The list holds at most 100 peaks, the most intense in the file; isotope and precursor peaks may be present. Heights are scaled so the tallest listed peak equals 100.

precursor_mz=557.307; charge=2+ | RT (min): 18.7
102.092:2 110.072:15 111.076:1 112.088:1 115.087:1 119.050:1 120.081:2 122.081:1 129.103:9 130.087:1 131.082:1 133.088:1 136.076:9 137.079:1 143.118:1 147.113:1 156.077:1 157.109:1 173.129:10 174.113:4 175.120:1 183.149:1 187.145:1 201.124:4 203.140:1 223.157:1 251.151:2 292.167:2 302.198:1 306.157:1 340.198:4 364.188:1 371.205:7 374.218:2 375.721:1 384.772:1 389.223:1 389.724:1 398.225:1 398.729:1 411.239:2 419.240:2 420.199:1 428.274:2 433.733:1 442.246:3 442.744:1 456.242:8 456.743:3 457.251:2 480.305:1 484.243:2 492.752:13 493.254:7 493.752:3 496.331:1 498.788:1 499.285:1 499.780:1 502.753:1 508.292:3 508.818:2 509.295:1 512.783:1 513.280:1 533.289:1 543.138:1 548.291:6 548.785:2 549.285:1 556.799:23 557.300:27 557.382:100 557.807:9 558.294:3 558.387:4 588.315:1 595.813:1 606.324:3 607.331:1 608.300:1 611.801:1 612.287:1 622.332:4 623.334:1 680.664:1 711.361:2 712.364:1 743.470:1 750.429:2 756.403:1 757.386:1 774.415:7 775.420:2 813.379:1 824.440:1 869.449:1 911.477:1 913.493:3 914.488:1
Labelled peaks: 110.072 (Imm-H) | 111.076 (Imm-H iso1) | 136.076 (Imm-Y) | 137.079 (Imm-Y iso1) | 173.129 (a2) | 201.124 (b2) | 203.140 (y2) | 223.157 (internal HL-CO) | 251.151 (internal HL) | 292.167 (internal YK) | 306.157 (internal PAH) | 340.198 (y3) | 364.188 (b3) | 375.721 (y7 2+) | 411.239 (y4) | 419.240 (internal PAHL) | 420.199 (internal NPAH) | 456.242 (b8 2+) | 456.743 (b8 2+ iso1) | 457.251 (y8 2+) | 508.292 (y5) | 509.295 (y5 iso1) | 512.783 (b9 2+) | 513.280 (b9 2+ iso1) | 588.315 (b5-H2O) | 606.324 (b5) | 607.331 (b5 iso1) | 622.332 (y6) | 623.334 (y6 iso1) | 750.429 (y7) | 756.403 (b7-H2O) | 757.386 (b7-NH3) | 774.415 (b7) | 775.420 (b7 iso1) | 911.477 (b8) | 913.493 (y8) | 914.488 (y8 iso1)
Peptide call: SLYKNPAHLA
ID confidence: 0.99
PTMs: none
Molecular formula: C51H80N14O14
Calculated mass: 1112.5978 Da
Share of listed intensity explained: 28%
Cleavages seen: 8 of 9
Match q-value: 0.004
From protein: Cilia- and flagella-associated protein 276 (Cfap276, Q9DAD0)
Species: Mus musculus
Residues the ladder does not order: S1-L2

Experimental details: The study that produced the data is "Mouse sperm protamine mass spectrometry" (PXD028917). The biological source of the sample is Mus musculus. Sample conditions: material: sperm; extract: acid-extracted protein, gel band of protamine 1 and 2. Peptides were generated by digestion with trypsin. Data acquired on Q Exactive.